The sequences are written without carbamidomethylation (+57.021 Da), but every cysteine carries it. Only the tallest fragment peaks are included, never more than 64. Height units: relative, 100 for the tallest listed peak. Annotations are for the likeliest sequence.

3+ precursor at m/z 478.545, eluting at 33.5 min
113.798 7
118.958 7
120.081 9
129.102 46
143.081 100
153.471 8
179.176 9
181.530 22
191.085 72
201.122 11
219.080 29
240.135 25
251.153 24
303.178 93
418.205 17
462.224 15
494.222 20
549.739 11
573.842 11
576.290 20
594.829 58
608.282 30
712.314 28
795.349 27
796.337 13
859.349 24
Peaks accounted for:
* 191.085 = a2
* 219.080 = b2
* 303.178 = y2
* 418.205 = y3
* 462.224 = y7-CH4SO^2+
* 494.222 = y7^2+
* 549.739 = y8-H2O^2+
* 608.282 = y9^2+
* 712.314 = y5
* 795.349 = y6-CH4SO
* 859.349 = y6
Hits:
1) SMVEKM[Oxidation]MYDQR [90%]
2) SMVEKMM[Oxidation]YDQR [5%]
Modified residues: oxidation on M6; Chemical formula: C58H96N16O20S3; Calculated mass: 1432.6149 Da; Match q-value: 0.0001; Precursor neutral mass: 1432.613 Da; Order taken from the database: S1-M2, V3-E4, M7-Y8, Q10-R11

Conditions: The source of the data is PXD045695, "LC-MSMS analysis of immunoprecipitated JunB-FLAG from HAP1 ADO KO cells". Derived from Homo sapiens. The sample: strain: HAP1; material: cells; genotype: ADO knockout, transfected with JUNB-FLAG plasmid; health: chronic myelogenous leukemia derived cell line; treatment: non-targeting control siRNA; dose: 25 nM siRNA; medium: IMDM; extract: JUNB-FLAG immunoprecipitation (Flag-Trap), Arg-C digest. Instrument = Orbitrap Eclipse; fragmentation = HCD.